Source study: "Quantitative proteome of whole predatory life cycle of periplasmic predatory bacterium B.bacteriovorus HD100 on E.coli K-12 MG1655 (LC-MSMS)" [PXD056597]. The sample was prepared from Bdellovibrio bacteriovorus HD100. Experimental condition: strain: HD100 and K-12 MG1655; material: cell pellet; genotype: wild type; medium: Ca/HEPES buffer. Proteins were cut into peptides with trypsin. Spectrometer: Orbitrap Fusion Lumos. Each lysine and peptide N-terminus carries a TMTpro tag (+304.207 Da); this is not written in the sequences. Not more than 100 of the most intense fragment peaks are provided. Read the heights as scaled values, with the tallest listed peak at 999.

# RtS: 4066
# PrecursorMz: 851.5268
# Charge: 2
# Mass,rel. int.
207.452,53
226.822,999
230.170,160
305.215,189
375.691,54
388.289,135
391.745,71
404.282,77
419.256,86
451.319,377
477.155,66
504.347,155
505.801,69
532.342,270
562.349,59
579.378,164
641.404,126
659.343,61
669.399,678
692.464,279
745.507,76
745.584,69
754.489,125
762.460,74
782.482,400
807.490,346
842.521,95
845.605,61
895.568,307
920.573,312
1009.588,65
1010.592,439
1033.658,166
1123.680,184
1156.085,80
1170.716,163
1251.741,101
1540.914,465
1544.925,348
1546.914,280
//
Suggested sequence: GGIHIIDLQK [secure]
Mods: only the fixed ones
Molecular formula: C65[13C]14H134N16[15N]4O20
Calculated monoisotopic mass: 1701.0434 Da
Mass error: -2.6 ppm
Share of listed intensity explained: 62%
Bonds covered: 8 of 9
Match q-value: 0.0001
Protein match: Small ribosomal subunit protein uS2 (rpsB, Q6MGY6)
Protein positions: 36-45
Organism: Bdellovibrio bacteriovorus
Measured neutral mass: 1701.039 Da
Stretches of unproven order: G1-G2
Interpreted peaks: 451.319 (y1+), 579.378 (y2+), 692.464 (y3+), 807.490 (y4+), 920.573 (y5+), 1033.658 (y6+), 1170.716 (y7+), 419.256 (b2+), 532.342 (b3+), 669.399 (b4+), 782.482 (b5+), 391.745 (b5++), 895.568 (b6+), 1010.592 (b7+), 505.801 (b7++), 1123.680 (b8+), 1251.741 (b9+), 504.347 (a3+), 641.404 (a4+), 754.489 (a5+), 842.521 (p-H2O++), 305.215 (whole tag)